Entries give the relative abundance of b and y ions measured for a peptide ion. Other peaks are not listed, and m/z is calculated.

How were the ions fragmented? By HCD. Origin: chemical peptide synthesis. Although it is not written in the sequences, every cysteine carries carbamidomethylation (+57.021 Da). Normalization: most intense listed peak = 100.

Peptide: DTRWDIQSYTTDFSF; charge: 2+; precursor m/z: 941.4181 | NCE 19
166.086(14) = y1|217.082(6) = b2|253.118(87) = y2|373.183(12) = b3|
400.187(40) = y3|458.220(2) = b7++|515.214(15) = y4|559.262(12) = b4|
583.267(7) = b9++|616.261(28) = y5|633.791(21) = b10++|674.289(21) = b5|
684.315(5) = b11++|717.309(55) = y6|741.828(63) = b12++|787.373(68) = b6|
815.363(49) = b13++|858.879(64) = b14++|880.372(18) = y7|915.432(100) = b7|
967.404(26) = y8|1002.464(39) = b8|1095.463(18) = y9|1165.527(97) = b9|
1208.547(5) = y10|1266.575(45) = b10|1367.623(32) = b11|1482.650(50) = b12|
1509.653(5) = y12|1629.718(25) = b13

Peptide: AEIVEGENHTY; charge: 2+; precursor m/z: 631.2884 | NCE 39
182.081(2) = y1|201.087(100) = b2|283.129(3) = y2|314.171(22) = b3|
413.239(1) = b4|420.188(13) = y3|534.231(4) = y4|663.273(1) = y5|
720.295(7) = y6|849.337(6) = y7|948.406(4) = y8|1061.490(1) = y9

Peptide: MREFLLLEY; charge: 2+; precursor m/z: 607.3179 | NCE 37
182.081(49) = y1|288.149(4) = b2|311.124(3) = y2|339.176(1) = b5++|
395.718(1) = b6++|417.191(4) = b3|424.208(1) = y3|564.260(12) = b4|
677.344(54) = b5|790.428(100) = b6|903.512(36) = b7|1032.555(21) = b8

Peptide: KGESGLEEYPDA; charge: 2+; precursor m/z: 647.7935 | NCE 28
186.124(1) = b2|205.082(3) = y2|302.135(100) = y3|315.166(1) = b3|
351.177(1) = b7++|402.198(1) = b4|415.698(2) = b8++|459.220(1) = b5|
465.198(8) = y4|497.230(1) = b9++|545.756(1) = b10++|572.304(5) = b6|
594.241(1) = y5|701.346(6) = b7|723.283(1) = y6|830.389(25) = b8|
836.367(1) = y7|993.452(69) = b9|1205.532(1) = b11

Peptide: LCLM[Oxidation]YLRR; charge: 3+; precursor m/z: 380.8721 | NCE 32
166.114(1) = y2++|175.119(70) = y1|222.656(2) = y3++|274.122(38) = b2|
304.187(19) = y4++|331.220(4) = y2|377.705(17) = y5++|387.206(3) = b3|
434.247(69) = y6++|444.304(8) = y3|514.262(100) = y7++|607.367(14) = y4|
754.403(3) = y5

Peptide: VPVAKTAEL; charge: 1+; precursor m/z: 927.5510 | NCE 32
197.128(70) = b2|296.197(50) = b3|367.234(43) = b4|495.329(100) = b5|
561.324(59) = y5|596.377(86) = b6|632.361(55) = y6|667.414(71) = b7|
796.456(62) = b8

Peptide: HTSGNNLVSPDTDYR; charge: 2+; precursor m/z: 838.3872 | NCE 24
175.119(11) = y1|239.114(62) = b2|338.182(100) = y2|554.257(35) = y4|
724.337(25) = b7|766.337(41) = y6|769.858(16) = y14++|823.406(41) = b8|
853.369(68) = y7|910.438(37) = b9|952.437(40) = y8|1179.564(15) = y10|
1338.592(53) = b13|1350.628(14) = y12|1437.661(60) = y13

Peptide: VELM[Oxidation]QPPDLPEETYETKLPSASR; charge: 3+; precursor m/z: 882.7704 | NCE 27
229.118(14) = b2|342.202(13) = b3|430.253(2) = y8++|489.238(14) = b4|
517.273(13) = y5|617.296(14) = b5|630.357(5) = y6|714.349(5) = b6|
804.399(11) = y14++|859.500(3) = y8|860.941(5) = y15++|918.455(2) = y16++|
966.981(14) = y17++|988.542(3) = y9|1015.507(100) = y18++|1039.513(2) = b9|
1079.537(2) = y19++|1151.605(2) = y10|1153.054(2) = y20++|1607.791(4) = y14

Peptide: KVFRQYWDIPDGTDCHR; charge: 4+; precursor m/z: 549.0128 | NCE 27
175.119(29) = y1|236.608(23) = y3++|294.121(11) = y4++|312.178(18) = y2|
319.800(9) = y8+++|344.645(14) = y5++|373.156(57) = y6++|375.239(6) = b3|
472.209(24) = y3|479.196(100) = y8++|504.774(9) = b7++|535.738(13) = y9++|
562.288(85) = b8++|587.235(43) = y4|618.830(63) = b9++|655.960(15) = y15+++|
688.983(10) = y16+++|745.305(20) = y6|753.380(11) = b12++|860.332(16) = y7|
957.384(34) = y8

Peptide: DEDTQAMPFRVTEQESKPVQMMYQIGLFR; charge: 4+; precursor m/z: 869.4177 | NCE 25
175.119(7) = y1|245.077(38) = b2|322.187(5) = y2|360.104(22) = b3|
435.271(7) = y3|448.753(4) = y7++|461.151(27) = b4|492.293(44) = y4|
514.273(2) = y8++|589.210(8) = b5|596.259(3) = b10++|605.377(24) = y5|
660.247(34) = b6|733.436(21) = y6|741.883(11) = y12++|791.288(14) = b7|
805.931(3) = y13++|814.087(2) = y20+++|849.447(11) = y14++|863.110(6) = y21+++|
895.461(100) = y22+++|913.968(5) = y15++|939.141(42) = y23+++|962.820(73) = y24+++|
977.997(8) = y16++|1005.506(25) = y25+++|1027.539(18) = y8|1039.189(17) = y26+++|
1042.519(8) = y17++|1093.043(5) = y18++|1142.577(5) = y19++|1158.580(16) = y9|
1159.042(8) = b20++|1224.562(9) = b21++|1286.638(5) = y10|1290.082(3) = b22++|
1290.578(9) = b11|1435.643(4) = b24++|1482.760(19) = y12

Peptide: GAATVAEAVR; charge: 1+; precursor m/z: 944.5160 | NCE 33
129.066(2) = b2|175.119(100) = y1|200.103(9) = b3|274.187(11) = y2|
301.151(35) = b4|345.224(74) = y3|400.219(19) = b5|471.256(14) = b6|
474.267(9) = y4|545.304(10) = y5|600.299(17) = b7|644.373(8) = y6|
671.336(18) = b8|745.420(4) = y7|770.404(5) = b9|816.457(3) = y8|
887.495(1) = y9

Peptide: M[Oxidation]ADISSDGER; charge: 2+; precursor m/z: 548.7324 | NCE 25
175.119(5) = y1|219.080(59) = b2|334.107(43) = b3|361.183(9) = y3|
447.191(19) = b4|476.210(7) = y4|563.242(23) = y5|650.274(100) = y6|
763.358(45) = y7|878.385(67) = y8|949.422(16) = y9

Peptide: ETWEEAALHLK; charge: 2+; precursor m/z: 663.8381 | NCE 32
147.113(18) = y1|231.098(26) = b2|260.197(27) = y2|326.711(1) = y6++|
397.256(67) = y3|417.177(10) = b3|455.753(1) = y8++|510.340(33) = y4|
546.219(6) = b4|548.793(19) = y9++|581.377(46) = y5|599.317(8) = y10++|
652.414(80) = y6|675.262(2) = b5|746.299(2) = b6|781.457(100) = y7|
817.336(3) = b7|910.499(89) = y8|930.420(1) = b8|1067.479(3) = b9|
1096.579(37) = y9|1180.563(1) = b10|1197.626(1) = y10